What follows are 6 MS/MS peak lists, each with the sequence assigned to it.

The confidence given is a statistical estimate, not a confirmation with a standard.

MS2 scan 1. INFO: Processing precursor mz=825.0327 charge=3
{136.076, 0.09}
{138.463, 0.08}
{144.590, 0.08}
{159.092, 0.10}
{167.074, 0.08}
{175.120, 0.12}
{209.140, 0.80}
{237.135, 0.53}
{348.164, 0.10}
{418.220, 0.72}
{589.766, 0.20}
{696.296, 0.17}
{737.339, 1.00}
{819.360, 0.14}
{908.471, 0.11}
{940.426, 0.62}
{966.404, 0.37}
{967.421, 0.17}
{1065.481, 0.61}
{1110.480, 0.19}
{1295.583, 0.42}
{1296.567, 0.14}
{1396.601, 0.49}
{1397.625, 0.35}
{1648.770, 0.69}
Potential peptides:
#1 HVEDNTMLHTTEVNDGFDWGR, 0.99
Protein match: Large subunit GTPase 1 homolog (LOC113497577, A0A7E5VXX6) | Organism: Trichoplusia ni | Measured neutral mass: 2472.076 Da
Ion assignments:
{136.076, 0.09} (n/a)
{138.463, 0.08} (n/a)
{144.590, 0.08} (n/a)
{159.092, 0.10} (imm W)
{167.074, 0.08} (n/a)
{175.120, 0.12} (y1)
{209.140, 0.80} (a2)
{237.135, 0.53} (b2)
{348.164, 0.10} (b3-H2O)
{418.220, 0.72} (y3)
{589.766, 0.20} (b10++)
{696.296, 0.17} (b6)
{737.339, 1.00} (y6)
{819.360, 0.14} (parent-NH3+++)
{908.471, 0.11} (n/a)
{940.426, 0.62} (b8)
{966.404, 0.37} (y8)
{967.421, 0.17} (n/a)
{1065.481, 0.61} (y9)
{1110.480, 0.19} (y19-NH3++)
{1295.583, 0.42} (y11)
{1296.567, 0.14} (n/a)
{1396.601, 0.49} (y12)
{1397.625, 0.35} (n/a)
{1648.770, 0.69} (n/a)

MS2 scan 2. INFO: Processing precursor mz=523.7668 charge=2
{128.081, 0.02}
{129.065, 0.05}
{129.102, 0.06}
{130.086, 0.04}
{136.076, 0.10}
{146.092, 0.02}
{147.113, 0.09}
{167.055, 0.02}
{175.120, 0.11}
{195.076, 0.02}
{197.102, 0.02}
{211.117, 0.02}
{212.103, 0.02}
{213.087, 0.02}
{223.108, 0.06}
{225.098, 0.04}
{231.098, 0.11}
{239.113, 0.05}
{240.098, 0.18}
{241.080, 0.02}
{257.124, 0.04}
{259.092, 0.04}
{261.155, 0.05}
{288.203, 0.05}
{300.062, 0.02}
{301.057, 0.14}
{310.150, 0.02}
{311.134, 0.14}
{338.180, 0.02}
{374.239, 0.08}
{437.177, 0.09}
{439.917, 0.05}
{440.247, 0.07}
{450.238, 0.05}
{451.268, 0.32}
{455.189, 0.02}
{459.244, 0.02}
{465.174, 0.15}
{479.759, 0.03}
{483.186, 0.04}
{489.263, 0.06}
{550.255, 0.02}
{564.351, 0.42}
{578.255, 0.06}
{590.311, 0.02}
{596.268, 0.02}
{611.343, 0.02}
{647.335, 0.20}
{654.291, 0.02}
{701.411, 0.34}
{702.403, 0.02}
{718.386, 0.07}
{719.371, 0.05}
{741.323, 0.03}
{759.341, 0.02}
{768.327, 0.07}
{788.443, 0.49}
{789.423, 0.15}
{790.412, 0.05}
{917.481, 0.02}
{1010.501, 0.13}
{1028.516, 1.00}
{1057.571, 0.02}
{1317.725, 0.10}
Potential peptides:
#1 EESHLYLR, 0.99
Measured neutral mass: 1045.519 Da
Ion assignments:
{128.081, 0.02} (n/a)
{129.065, 0.05} (n/a)
{129.102, 0.06} (n/a)
{130.086, 0.04} (n/a)
{136.076, 0.10} (imm Y)
{146.092, 0.02} (n/a)
{147.113, 0.09} (n/a)
{167.055, 0.02} (n/a)
{175.120, 0.11} (y1)
{195.076, 0.02} (n/a)
{197.102, 0.02} (internal SH-CO)
{211.117, 0.02} (n/a)
{212.103, 0.02} (n/a)
{213.087, 0.02} (n/a)
{223.108, 0.06} (n/a)
{225.098, 0.04} (internal SH)
{231.098, 0.11} (a2)
{239.113, 0.05} (n/a)
{240.098, 0.18} (n/a)
{241.080, 0.02} (b2-H2O)
{257.124, 0.04} (n/a)
{259.092, 0.04} (b2)
{261.155, 0.05} (n/a)
{288.203, 0.05} (y2)
{300.062, 0.02} (n/a)
{301.057, 0.14} (n/a)
{310.150, 0.02} (n/a)
{311.134, 0.14} (n/a)
{338.180, 0.02} (internal SHL)
{374.239, 0.08} (n/a)
{437.177, 0.09} (n/a)
{439.917, 0.05} (n/a)
{440.247, 0.07} (n/a)
{450.238, 0.05} (y7-H2O++)
{451.268, 0.32} (y3)
{455.189, 0.02} (a4)
{459.244, 0.02} (y7++)
{465.174, 0.15} (b4-H2O)
{479.759, 0.03} (n/a)
{483.186, 0.04} (b4)
{489.263, 0.06} (n/a)
{550.255, 0.02} (n/a)
{564.351, 0.42} (y4)
{578.255, 0.06} (b5-H2O)
{590.311, 0.02} (n/a)
{596.268, 0.02} (b5)
{611.343, 0.02} (n/a)
{647.335, 0.20} (n/a)
{654.291, 0.02} (n/a)
{701.411, 0.34} (y5)
{702.403, 0.02} (n/a)
{718.386, 0.07} (n/a)
{719.371, 0.05} (n/a)
{741.323, 0.03} (b6-H2O)
{759.341, 0.02} (b6)
{768.327, 0.07} (n/a)
{788.443, 0.49} (y6)
{789.423, 0.15} (n/a)
{790.412, 0.05} (n/a)
{917.481, 0.02} (y7)
{1010.501, 0.13} (n/a)
{1028.516, 1.00} (n/a)
{1057.571, 0.02} (n/a)
{1317.725, 0.10} (n/a)

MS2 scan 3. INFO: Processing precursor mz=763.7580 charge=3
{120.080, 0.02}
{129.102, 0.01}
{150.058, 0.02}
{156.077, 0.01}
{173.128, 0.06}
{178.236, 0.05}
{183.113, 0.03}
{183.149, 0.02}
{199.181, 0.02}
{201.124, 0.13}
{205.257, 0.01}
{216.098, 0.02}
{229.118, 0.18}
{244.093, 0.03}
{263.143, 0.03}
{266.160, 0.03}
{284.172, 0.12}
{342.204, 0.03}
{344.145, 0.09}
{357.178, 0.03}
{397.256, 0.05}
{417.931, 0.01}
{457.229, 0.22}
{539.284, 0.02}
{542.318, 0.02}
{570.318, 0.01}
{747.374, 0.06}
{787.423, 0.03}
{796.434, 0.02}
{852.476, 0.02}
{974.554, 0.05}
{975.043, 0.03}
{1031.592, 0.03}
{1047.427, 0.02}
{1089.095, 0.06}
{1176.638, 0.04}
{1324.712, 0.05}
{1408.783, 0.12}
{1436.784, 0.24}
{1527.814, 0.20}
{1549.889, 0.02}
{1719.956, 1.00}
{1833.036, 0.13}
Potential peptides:
#1 LDLDIPLEEQRPINVFLHK, 0.90
Protein match: Inositol-tetrakisphosphate 1-kinase (LOC113495593, A0A7E5VPD1) | Organism: Trichoplusia ni | Measured neutral mass: 2288.252 Da
Ion assignments:
{120.080, 0.02} (imm F)
{129.102, 0.01} (y1-H2O)
{150.058, 0.02} (n/a)
{156.077, 0.01} (n/a)
{173.128, 0.06} (n/a)
{178.236, 0.05} (n/a)
{183.113, 0.03} (n/a)
{183.149, 0.02} (n/a)
{199.181, 0.02} (n/a)
{201.124, 0.13} (a2)
{205.257, 0.01} (n/a)
{216.098, 0.02} (n/a)
{229.118, 0.18} (b2)
{244.093, 0.03} (n/a)
{263.143, 0.03} (n/a)
{266.160, 0.03} (y2-H2O)
{284.172, 0.12} (y2)
{342.204, 0.03} (b3)
{344.145, 0.09} (internal DLD)
{357.178, 0.03} (n/a)
{397.256, 0.05} (y3)
{417.931, 0.01} (n/a)
{457.229, 0.22} (b4)
{539.284, 0.02} (n/a)
{542.318, 0.02} (a5)
{570.318, 0.01} (b5)
{747.374, 0.06} (n/a)
{787.423, 0.03} (n/a)
{796.434, 0.02} (n/a)
{852.476, 0.02} (n/a)
{974.554, 0.05} (n/a)
{975.043, 0.03} (n/a)
{1031.592, 0.03} (n/a)
{1047.427, 0.02} (n/a)
{1089.095, 0.06} (n/a)
{1176.638, 0.04} (n/a)
{1324.712, 0.05} (n/a)
{1408.783, 0.12} (n/a)
{1436.784, 0.24} (n/a)
{1527.814, 0.20} (n/a)
{1549.889, 0.02} (n/a)
{1719.956, 1.00} (y14)
{1833.036, 0.13} (y15)

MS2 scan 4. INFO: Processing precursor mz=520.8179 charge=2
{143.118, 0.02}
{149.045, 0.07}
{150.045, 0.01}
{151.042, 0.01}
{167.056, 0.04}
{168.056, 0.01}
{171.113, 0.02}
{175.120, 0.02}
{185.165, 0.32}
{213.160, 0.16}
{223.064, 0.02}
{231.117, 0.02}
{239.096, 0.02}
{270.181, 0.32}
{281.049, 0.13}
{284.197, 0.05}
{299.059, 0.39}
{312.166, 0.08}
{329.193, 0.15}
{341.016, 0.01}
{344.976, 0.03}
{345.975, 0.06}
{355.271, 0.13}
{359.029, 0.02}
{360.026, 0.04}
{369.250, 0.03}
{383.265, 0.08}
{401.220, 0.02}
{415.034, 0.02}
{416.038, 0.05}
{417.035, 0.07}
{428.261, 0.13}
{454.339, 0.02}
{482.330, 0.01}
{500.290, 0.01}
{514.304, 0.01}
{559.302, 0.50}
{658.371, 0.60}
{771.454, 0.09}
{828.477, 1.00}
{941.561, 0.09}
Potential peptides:
#1 VLGLVMVPGR, 0.99
Measured neutral mass: 1039.621 Da
Ion assignments:
{143.118, 0.02} (internal LG-CO)
{149.045, 0.07} (n/a)
{150.045, 0.01} (n/a)
{151.042, 0.01} (n/a)
{167.056, 0.04} (n/a)
{168.056, 0.01} (n/a)
{171.113, 0.02} (internal LG)
{175.120, 0.02} (y1)
{185.165, 0.32} (a2)
{213.160, 0.16} (b2)
{223.064, 0.02} (n/a)
{231.117, 0.02} (internal VM)
{239.096, 0.02} (n/a)
{270.181, 0.32} (b3)
{281.049, 0.13} (n/a)
{284.197, 0.05} (internal LGL)
{299.059, 0.39} (n/a)
{312.166, 0.08} (y3-NH3)
{329.193, 0.15} (y3)
{341.016, 0.01} (n/a)
{344.976, 0.03} (n/a)
{345.975, 0.06} (n/a)
{355.271, 0.13} (a4)
{359.029, 0.02} (n/a)
{360.026, 0.04} (n/a)
{369.250, 0.03} (n/a)
{383.265, 0.08} (b4)
{401.220, 0.02} (internal GLVM)
{415.034, 0.02} (n/a)
{416.038, 0.05} (n/a)
{417.035, 0.07} (n/a)
{428.261, 0.13} (y4)
{454.339, 0.02} (a5)
{482.330, 0.01} (b5)
{500.290, 0.01} (n/a)
{514.304, 0.01} (n/a)
{559.302, 0.50} (y5)
{658.371, 0.60} (y6)
{771.454, 0.09} (y7)
{828.477, 1.00} (y8)
{941.561, 0.09} (y9)

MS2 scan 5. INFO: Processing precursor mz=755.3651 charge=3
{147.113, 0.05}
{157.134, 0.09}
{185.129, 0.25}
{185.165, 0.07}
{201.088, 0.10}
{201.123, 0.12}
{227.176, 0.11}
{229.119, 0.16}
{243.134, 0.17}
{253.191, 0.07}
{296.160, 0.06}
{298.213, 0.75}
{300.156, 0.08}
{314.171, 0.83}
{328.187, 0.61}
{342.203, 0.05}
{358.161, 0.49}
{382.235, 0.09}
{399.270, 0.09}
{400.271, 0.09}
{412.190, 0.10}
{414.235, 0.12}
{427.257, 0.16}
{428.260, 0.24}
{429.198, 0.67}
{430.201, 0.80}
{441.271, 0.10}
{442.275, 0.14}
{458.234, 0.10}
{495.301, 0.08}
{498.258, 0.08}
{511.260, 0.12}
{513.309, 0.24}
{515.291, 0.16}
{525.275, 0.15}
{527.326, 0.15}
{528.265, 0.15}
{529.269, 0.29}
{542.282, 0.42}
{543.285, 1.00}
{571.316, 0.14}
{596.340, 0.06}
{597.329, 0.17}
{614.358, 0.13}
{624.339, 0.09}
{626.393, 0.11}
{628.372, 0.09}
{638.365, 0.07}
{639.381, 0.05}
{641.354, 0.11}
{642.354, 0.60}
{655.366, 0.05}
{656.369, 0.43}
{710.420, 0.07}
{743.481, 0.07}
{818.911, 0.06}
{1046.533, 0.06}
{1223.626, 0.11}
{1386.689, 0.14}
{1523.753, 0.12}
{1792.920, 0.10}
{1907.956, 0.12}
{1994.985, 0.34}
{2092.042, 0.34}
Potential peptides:
#1 GDPSDGVLHYYDSDIRDIVK, 0.90
Protein match: PiRNA biogenesis protein EXD1-like (LOC113508448, A0A7E5X4H2) | Organism: Trichoplusia ni | Measured neutral mass: 2263.073 Da
Ion assignments:
{147.113, 0.05} (y1)
{157.134, 0.09} (n/a)
{185.129, 0.25} (n/a)
{185.165, 0.07} (n/a)
{201.088, 0.10} (n/a)
{201.123, 0.12} (n/a)
{227.176, 0.11} (n/a)
{229.119, 0.16} (n/a)
{243.134, 0.17} (n/a)
{253.191, 0.07} (n/a)
{296.160, 0.06} (n/a)
{298.213, 0.75} (n/a)
{300.156, 0.08} (n/a)
{314.171, 0.83} (n/a)
{328.187, 0.61} (n/a)
{342.203, 0.05} (n/a)
{358.161, 0.49} (n/a)
{382.235, 0.09} (n/a)
{399.270, 0.09} (n/a)
{400.271, 0.09} (n/a)
{412.190, 0.10} (n/a)
{414.235, 0.12} (n/a)
{427.257, 0.16} (n/a)
{428.260, 0.24} (n/a)
{429.198, 0.67} (n/a)
{430.201, 0.80} (n/a)
{441.271, 0.10} (n/a)
{442.275, 0.14} (n/a)
{458.234, 0.10} (n/a)
{495.301, 0.08} (n/a)
{498.258, 0.08} (n/a)
{511.260, 0.12} (n/a)
{513.309, 0.24} (n/a)
{515.291, 0.16} (n/a)
{525.275, 0.15} (n/a)
{527.326, 0.15} (n/a)
{528.265, 0.15} (n/a)
{529.269, 0.29} (n/a)
{542.282, 0.42} (n/a)
{543.285, 1.00} (n/a)
{571.316, 0.14} (n/a)
{596.340, 0.06} (n/a)
{597.329, 0.17} (n/a)
{614.358, 0.13} (n/a)
{624.339, 0.09} (n/a)
{626.393, 0.11} (n/a)
{628.372, 0.09} (n/a)
{638.365, 0.07} (n/a)
{639.381, 0.05} (n/a)
{641.354, 0.11} (n/a)
{642.354, 0.60} (n/a)
{655.366, 0.05} (n/a)
{656.369, 0.43} (n/a)
{710.420, 0.07} (n/a)
{743.481, 0.07} (y6)
{818.911, 0.06} (y13++)
{1046.533, 0.06} (y18++)
{1223.626, 0.11} (y10)
{1386.689, 0.14} (y11)
{1523.753, 0.12} (y12)
{1792.920, 0.10} (y15)
{1907.956, 0.12} (y16)
{1994.985, 0.34} (y17)
{2092.042, 0.34} (y18)

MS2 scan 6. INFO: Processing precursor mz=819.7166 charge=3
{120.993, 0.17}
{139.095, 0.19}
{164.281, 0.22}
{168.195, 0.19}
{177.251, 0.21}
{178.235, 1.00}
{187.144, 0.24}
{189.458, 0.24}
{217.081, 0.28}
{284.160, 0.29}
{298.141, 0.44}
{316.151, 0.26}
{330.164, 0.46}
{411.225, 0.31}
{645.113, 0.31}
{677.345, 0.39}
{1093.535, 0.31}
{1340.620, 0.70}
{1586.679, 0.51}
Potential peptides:
#1 ESVLDTLLDMSC[Carbamidomethyl]SSLEGTEDKK, 0.90
Protein match: Uncharacterized protein LOC113492339 isoform X1 (LOC113492339, A0A7E5VBF2) | Organism: Trichoplusia ni | Measured neutral mass: 2456.128 Da
Ion assignments:
{120.993, 0.17} (n/a)
{139.095, 0.19} (n/a)
{164.281, 0.22} (n/a)
{168.195, 0.19} (n/a)
{177.251, 0.21} (n/a)
{178.235, 1.00} (n/a)
{187.144, 0.24} (n/a)
{189.458, 0.24} (n/a)
{217.081, 0.28} (b2)
{284.160, 0.29} (n/a)
{298.141, 0.44} (b3-H2O)
{316.151, 0.26} (b3)
{330.164, 0.46} (internal LDT)
{411.225, 0.31} (b4-H2O)
{645.113, 0.31} (n/a)
{677.345, 0.39} (y6)
{1093.535, 0.31} (y10)
{1340.620, 0.70} (y12)
{1586.679, 0.51} (y14)

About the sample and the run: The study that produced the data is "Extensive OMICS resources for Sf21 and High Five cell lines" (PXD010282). The study covers Spodoptera frugiperda and Trichoplusia ni. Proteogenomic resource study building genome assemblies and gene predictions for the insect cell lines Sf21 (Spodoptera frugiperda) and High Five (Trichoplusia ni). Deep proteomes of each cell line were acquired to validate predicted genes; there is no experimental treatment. Proteins were subjected to digestion with trypsin. The software merged each recognised isotope cluster into one peak at charge 1.